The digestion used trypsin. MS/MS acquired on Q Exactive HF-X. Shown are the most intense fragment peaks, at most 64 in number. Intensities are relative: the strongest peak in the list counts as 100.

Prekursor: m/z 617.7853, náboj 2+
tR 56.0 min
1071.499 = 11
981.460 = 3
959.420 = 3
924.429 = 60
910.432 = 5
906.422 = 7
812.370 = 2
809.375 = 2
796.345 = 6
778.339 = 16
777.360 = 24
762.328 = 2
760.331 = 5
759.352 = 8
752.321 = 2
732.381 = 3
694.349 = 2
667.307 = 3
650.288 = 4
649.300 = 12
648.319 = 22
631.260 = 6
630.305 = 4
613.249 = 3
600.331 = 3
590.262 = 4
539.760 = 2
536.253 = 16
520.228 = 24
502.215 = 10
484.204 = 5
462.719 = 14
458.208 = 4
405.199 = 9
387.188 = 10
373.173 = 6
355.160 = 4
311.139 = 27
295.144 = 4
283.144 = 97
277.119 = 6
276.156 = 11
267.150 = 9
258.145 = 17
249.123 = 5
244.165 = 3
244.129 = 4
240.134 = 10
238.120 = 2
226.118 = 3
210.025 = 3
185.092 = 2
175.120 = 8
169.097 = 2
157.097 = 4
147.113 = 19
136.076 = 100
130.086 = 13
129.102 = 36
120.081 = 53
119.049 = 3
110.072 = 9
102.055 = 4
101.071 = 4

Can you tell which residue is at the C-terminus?
Lysine [K].

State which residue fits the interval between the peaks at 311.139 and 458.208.
A residue mass of 147.068, that of phenylalanine (F), matches the observed gap of 147.069.

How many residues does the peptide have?
Residues: 9.

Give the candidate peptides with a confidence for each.
YFFEKDEEK
Reliability: secure, 99%

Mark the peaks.
102.055 (Imm-E), 120.081 (Imm-F), 129.102 (y1-H2O), 130.086 (y1-NH3), 136.076 (Imm-Y), 147.113 (y1), 244.129 (KD internal), 249.123 (FE-CO internal), 258.145 (y2-H2O), 267.150 (FF-CO internal), 276.156 (y2), 277.119 (FE internal), 283.144 (a2), 295.144 (FF internal), 311.139 (b2), 355.160 (EKD-H2O internal), 373.173 (EKD internal), 387.188 (y3-H2O), 405.199 (y3), 458.208 (b3), 462.719 (y7++), 502.215 (y4-H2O), 520.228 (y4), 536.253 (y8++), 630.305 (y5-H2O), 648.319 (y5), 759.352 (y6-H2O), 760.331 (y6-NH3), 777.360 (y6), 906.422 (y7-H2O), 924.429 (y7), 959.420 (b7), 1071.499 (y8)

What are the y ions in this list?
y1, y2, y3, y4, y5, y6, y7 and y8.

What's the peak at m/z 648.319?
m/z 648.319 is y5: the last 5 residues (KDEEK), charge 1+.